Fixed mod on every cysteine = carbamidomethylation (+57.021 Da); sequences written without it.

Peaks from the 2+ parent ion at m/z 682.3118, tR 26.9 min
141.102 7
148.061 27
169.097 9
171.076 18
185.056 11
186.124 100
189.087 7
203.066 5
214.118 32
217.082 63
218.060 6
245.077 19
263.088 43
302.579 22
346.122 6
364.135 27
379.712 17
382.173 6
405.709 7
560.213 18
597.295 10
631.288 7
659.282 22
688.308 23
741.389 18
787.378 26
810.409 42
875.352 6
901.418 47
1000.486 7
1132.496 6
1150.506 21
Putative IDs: {"NVKPASSGCVTDE": "99%"}
Modifications: only the fixed ones; Monoisotopic mass: 1362.6085 Da; Intensity explained: 68%; Bond coverage: 6 of 12; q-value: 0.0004
Explained peaks: [(141.10, "PA-CO internal"), (148.06, "y1+"), (169.10, "PA internal"), (186.12, "a2+"), (189.09, "TD-CO internal"), (214.12, "b2+"), (217.08, "TD internal"), (218.06, "GC internal"), (245.08, "y2-H2O+"), (263.09, "y2+"), (346.12, "y3-H2O+"), (364.14, "y3+"), (560.21, "PASSGC internal"), (741.39, "b8+"), (901.42, "b9+"), (1000.49, "b10+"), (1132.50, "y11-H2O+"), (1150.51, "y11+")]

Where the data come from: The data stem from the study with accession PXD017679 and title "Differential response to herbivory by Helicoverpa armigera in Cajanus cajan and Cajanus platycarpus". The sample was prepared from Cajanus cajan. Sample details: material: leaf. Proteolytic enzyme: trypsin. What were the spectra measured on? Q Exactive HF.